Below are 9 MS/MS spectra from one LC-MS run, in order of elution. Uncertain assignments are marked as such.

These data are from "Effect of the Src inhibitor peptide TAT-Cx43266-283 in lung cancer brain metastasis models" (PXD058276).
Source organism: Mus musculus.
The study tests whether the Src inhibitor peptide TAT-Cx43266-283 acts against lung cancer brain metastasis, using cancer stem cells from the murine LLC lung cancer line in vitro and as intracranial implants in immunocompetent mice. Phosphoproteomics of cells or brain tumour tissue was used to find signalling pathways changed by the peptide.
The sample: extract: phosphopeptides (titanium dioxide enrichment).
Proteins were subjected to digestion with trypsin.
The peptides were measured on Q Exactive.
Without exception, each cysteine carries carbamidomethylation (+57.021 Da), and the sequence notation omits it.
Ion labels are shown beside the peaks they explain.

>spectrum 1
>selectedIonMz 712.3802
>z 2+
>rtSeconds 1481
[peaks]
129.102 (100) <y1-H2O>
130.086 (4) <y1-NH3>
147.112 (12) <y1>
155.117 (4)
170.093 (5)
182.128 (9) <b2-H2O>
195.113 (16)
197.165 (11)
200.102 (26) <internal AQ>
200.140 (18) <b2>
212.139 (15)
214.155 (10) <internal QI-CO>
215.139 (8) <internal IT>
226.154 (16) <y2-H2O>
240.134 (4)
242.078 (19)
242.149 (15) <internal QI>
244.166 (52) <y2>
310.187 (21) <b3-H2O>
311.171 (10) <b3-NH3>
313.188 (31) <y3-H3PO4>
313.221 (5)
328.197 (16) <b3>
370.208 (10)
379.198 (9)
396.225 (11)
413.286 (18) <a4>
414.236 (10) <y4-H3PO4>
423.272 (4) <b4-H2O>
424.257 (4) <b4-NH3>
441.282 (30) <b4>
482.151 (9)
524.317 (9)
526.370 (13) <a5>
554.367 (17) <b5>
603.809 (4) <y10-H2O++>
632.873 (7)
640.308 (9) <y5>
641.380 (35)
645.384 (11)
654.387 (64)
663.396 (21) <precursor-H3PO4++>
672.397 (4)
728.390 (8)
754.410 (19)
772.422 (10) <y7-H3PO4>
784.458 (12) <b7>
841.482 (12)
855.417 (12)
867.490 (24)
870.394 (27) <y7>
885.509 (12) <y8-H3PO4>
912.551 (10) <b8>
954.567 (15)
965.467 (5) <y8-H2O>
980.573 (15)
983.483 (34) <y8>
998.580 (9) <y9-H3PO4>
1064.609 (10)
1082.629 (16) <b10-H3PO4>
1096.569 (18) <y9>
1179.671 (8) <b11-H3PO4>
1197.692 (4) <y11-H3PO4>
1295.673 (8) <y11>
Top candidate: KAQIITEKTS[Phospho]PK
Match confidence: probable
Other contenders: -
Bonds covered: 9 of 11
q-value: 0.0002
Taxon: Mus musculus
Residues whose order the peaks leave open: T6-E7, T9-S10

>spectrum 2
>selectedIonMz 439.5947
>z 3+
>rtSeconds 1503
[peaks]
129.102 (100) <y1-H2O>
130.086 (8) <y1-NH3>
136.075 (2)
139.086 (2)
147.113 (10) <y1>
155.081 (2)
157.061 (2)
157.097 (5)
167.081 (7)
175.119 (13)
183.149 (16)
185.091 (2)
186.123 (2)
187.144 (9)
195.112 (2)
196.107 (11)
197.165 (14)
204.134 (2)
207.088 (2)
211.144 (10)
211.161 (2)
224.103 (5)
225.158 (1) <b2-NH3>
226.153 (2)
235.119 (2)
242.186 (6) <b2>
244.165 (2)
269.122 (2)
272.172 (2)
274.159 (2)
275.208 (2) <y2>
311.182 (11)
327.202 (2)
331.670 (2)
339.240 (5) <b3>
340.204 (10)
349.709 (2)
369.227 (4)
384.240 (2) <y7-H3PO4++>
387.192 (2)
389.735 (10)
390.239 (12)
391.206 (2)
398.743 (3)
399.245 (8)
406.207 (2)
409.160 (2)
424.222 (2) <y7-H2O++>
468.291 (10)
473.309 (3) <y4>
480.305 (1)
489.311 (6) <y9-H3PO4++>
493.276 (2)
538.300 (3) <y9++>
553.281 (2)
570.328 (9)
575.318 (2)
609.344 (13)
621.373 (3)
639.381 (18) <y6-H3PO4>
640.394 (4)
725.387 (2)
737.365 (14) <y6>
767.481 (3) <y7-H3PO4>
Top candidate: KIPLKPS[Phospho]PTKK
Match confidence: probable
Other contenders: -
Bonds covered: 6 of 10
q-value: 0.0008
Taxon: Mus musculus
Residues whose order the peaks leave open: K1-I2, L4-K5, P6-S7, P8-T9

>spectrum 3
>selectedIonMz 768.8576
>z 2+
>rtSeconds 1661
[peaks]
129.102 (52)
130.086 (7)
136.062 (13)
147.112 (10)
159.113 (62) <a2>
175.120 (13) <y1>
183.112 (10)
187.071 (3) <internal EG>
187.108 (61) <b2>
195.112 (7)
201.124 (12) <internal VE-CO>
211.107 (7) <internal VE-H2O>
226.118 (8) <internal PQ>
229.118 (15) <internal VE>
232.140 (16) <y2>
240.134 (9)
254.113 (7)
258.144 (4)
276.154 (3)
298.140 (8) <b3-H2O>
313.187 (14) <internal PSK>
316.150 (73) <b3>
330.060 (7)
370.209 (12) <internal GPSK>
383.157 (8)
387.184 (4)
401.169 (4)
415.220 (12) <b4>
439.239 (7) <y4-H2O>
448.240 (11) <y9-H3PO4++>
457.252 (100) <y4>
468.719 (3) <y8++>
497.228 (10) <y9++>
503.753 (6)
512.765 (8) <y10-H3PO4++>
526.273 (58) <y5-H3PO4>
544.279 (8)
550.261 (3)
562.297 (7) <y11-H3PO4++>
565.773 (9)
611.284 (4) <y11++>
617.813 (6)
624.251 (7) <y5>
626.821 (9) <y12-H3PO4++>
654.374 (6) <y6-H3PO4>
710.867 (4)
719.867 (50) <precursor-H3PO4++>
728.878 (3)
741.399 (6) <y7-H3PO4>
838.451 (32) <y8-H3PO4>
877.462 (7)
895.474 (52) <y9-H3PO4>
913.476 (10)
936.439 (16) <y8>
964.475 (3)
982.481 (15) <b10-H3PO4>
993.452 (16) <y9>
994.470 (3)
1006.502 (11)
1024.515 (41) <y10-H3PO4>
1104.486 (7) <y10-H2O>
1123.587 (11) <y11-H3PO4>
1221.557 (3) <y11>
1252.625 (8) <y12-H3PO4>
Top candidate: SVEVEGPSKS[Phospho]PQGR
Match confidence: secure
Other contenders: -
Bonds covered: 9 of 13
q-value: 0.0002
Taxon: Mus musculus
Residues whose order the peaks leave open: S1-V2, P7-K9, P11-Q12

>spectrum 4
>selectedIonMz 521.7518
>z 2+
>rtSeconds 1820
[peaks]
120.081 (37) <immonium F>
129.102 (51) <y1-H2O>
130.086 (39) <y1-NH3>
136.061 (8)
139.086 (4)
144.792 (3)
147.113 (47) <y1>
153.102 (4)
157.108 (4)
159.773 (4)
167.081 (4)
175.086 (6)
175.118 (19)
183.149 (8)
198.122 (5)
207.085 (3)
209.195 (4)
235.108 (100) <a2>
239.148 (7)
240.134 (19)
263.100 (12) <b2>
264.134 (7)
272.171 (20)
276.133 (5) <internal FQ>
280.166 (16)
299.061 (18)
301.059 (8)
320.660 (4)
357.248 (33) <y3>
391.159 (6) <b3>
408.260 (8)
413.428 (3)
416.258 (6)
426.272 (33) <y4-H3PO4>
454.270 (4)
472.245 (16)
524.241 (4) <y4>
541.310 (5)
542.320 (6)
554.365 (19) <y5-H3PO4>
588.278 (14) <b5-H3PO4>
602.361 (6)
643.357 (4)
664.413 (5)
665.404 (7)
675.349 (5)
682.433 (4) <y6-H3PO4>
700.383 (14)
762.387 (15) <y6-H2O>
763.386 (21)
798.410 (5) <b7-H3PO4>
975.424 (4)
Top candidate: DFQKS[Phospho]PIK
Match confidence: secure
Other contenders: -
Bonds covered: 5 of 7
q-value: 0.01
Taxon: Mus musculus
Residues whose order the peaks leave open: D1-F2, P6-I7

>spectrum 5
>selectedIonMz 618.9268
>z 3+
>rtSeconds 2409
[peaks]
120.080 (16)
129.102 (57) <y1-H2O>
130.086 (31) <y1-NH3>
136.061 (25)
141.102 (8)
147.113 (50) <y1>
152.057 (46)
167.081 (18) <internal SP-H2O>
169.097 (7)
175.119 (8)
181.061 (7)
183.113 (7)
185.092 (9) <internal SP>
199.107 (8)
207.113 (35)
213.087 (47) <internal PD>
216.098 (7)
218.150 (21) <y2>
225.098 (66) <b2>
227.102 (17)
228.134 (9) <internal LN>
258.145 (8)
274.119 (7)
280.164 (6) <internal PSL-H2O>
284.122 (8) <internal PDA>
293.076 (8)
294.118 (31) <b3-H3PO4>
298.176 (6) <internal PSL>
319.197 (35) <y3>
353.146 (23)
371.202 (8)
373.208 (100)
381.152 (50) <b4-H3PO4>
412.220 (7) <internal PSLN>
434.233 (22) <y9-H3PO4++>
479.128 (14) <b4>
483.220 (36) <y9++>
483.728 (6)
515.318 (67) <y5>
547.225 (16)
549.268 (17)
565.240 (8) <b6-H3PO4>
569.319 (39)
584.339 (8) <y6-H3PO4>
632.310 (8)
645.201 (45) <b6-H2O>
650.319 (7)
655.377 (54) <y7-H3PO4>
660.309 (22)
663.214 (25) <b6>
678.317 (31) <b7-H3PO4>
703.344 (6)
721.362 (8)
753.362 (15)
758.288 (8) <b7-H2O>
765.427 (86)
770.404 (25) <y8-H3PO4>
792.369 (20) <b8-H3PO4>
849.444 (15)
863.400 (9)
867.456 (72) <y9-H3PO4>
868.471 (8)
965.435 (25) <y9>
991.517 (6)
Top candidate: SHS[Phospho]SPSLNPDAS[Phospho]PVTAK
Match confidence: uncertain
Other contenders: SHSS[Phospho]PSLNPDAS[Phospho]PVTAK - uncertain
Same sequence; the site is what is uncertain.
Taxon: Mus musculus

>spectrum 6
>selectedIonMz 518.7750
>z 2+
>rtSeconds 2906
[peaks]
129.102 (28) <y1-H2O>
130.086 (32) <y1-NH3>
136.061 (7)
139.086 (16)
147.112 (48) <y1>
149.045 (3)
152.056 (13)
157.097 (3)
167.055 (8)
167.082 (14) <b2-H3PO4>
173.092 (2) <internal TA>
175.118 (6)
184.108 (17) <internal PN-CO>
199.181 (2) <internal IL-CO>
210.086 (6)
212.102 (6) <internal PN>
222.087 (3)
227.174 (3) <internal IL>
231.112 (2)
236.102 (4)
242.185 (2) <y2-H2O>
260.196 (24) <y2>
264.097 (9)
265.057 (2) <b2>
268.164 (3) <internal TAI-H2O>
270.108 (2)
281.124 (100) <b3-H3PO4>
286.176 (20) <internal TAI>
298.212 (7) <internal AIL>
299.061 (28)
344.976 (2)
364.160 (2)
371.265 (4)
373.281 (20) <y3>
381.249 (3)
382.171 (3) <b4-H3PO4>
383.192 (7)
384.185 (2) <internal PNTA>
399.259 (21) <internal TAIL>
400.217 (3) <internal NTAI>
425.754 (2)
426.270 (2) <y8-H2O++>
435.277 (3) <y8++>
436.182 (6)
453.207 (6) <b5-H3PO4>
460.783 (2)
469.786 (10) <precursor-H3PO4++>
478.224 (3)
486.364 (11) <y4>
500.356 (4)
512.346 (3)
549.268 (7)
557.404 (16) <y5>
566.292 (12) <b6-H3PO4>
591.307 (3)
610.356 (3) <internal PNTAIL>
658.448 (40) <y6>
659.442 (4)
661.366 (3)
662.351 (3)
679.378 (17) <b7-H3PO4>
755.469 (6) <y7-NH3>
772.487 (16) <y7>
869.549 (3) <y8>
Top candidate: S[Phospho]PNTAILIK
Match confidence: secure
Other contenders: -
Bonds covered: 8 of 8
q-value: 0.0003
Taxon: Mus musculus
Residues whose order the peaks leave open: none

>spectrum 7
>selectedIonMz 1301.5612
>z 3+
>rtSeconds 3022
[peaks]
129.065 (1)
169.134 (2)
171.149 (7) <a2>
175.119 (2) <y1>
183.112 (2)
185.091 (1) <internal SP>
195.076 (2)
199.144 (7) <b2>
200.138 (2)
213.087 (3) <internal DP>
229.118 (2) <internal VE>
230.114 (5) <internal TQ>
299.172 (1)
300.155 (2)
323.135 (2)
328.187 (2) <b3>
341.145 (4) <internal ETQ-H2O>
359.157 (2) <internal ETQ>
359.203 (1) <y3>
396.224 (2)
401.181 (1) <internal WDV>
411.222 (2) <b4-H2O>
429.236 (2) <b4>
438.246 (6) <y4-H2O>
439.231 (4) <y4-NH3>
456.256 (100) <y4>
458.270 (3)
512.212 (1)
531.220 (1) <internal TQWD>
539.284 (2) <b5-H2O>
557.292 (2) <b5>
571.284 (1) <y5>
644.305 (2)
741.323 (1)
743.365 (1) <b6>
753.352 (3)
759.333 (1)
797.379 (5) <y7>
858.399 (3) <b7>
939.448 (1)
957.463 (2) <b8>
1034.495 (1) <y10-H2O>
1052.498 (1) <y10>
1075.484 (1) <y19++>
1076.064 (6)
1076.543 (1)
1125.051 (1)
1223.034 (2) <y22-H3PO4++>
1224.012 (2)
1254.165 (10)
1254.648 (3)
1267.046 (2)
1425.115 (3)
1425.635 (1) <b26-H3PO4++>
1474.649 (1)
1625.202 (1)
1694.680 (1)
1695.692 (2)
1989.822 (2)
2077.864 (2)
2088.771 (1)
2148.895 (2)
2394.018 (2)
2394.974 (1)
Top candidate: VVETQWDVSSAASPES[Phospho]PEECARPEEPASPEDPPSR
Match confidence: favoured
Other contenders: VVETQWDVSSAAS[Phospho]PESPEECARPEEPASPEDPPSR - outside chance
Same sequence; the site is what is uncertain.
Taxon: Mus musculus

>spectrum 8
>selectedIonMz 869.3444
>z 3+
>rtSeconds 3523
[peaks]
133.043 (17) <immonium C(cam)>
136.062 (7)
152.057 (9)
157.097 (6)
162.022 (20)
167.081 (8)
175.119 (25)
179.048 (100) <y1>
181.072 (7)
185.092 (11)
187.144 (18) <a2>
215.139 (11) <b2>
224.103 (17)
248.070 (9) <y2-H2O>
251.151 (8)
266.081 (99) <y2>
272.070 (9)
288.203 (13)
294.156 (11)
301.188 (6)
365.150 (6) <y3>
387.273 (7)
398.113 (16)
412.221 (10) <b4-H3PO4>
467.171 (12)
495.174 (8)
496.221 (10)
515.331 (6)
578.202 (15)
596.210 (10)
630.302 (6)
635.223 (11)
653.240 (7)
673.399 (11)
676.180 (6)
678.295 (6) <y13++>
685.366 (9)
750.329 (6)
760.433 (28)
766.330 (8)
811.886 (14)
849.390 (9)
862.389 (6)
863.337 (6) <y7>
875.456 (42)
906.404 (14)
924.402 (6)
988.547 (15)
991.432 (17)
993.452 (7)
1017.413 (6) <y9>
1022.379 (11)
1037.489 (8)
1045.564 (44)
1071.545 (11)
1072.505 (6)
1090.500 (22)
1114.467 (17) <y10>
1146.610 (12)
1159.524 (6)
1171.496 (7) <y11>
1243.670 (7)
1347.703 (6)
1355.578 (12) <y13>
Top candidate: TLS[Phospho]QS[Phospho]SESGTLPSGPPGHTMEVSC
Match confidence: outside chance
Other contenders: TLS[Phospho]QSS[Phospho]ESGTLPSGPPGHTMEVSC - outside chance; TLS[Phospho]QSSES[Phospho]GTLPSGPPGHTMEVSC - outside chance; TLSQS[Phospho]SES[Phospho]GTLPSGPPGHTMEVSC - outside chance
Same sequence; the site is what is uncertain.

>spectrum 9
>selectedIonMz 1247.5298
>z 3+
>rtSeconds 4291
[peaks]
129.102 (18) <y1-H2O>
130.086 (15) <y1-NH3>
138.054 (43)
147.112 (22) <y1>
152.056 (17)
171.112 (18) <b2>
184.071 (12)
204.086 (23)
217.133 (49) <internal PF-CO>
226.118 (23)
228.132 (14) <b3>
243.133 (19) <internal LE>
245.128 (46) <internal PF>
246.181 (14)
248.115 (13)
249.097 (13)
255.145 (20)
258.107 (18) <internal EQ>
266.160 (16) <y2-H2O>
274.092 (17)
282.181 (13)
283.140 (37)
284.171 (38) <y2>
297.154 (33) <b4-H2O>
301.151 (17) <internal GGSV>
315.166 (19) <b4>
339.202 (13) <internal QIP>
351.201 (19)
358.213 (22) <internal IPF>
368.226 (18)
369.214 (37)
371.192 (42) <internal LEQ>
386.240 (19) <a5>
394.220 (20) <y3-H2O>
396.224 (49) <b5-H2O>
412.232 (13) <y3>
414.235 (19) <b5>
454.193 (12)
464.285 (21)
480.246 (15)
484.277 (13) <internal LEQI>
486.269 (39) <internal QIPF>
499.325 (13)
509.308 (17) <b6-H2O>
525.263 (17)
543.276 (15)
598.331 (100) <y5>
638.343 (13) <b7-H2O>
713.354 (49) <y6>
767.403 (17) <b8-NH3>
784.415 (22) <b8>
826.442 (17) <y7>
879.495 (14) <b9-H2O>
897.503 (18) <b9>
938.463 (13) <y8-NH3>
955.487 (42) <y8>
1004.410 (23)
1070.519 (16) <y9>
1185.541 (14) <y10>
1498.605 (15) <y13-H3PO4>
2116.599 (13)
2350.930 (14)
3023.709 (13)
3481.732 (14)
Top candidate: LGGSVLEQIPFLQNCEDEDS[Phospho]DEDDELDSVQHK
Match confidence: secure
Other contenders: -
Bonds covered: 15 of 31
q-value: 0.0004
Taxon: Mus musculus
Residues whose order the peaks leave open: L1-G2, L6-Q8, P10-E22, S28-V29